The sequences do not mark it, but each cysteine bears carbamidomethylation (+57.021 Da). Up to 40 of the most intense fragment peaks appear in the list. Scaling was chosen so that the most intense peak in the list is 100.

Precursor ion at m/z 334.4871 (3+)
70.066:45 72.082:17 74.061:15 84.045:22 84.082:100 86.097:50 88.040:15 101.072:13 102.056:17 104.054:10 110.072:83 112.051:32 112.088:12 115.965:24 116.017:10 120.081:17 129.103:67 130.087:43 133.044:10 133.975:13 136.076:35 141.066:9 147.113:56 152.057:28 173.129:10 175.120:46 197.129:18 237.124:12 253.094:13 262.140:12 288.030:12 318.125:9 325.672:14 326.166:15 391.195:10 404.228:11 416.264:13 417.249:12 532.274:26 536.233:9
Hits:
#1 CSNHLQDK [75%]
Observed mass: 1000.439 Da
Interpreted peaks: 84.082 = imm. K-NH3, 110.072 = imm. H, 129.103 = y1-H2O, 147.113 = y1, 86.097 = imm. L/I, 130.087 = y1-NH3, 84.045 = imm. Q-NH3, 88.040 = imm. D, 74.061 = y1^2+, 101.072 = imm. Q, 262.140 = y2, 133.044 = a1

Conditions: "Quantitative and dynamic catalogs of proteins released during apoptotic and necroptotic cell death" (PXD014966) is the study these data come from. Species: Homo sapiens. The proteins underwent trypsin digestion. How were the ions fragmented? By HCD.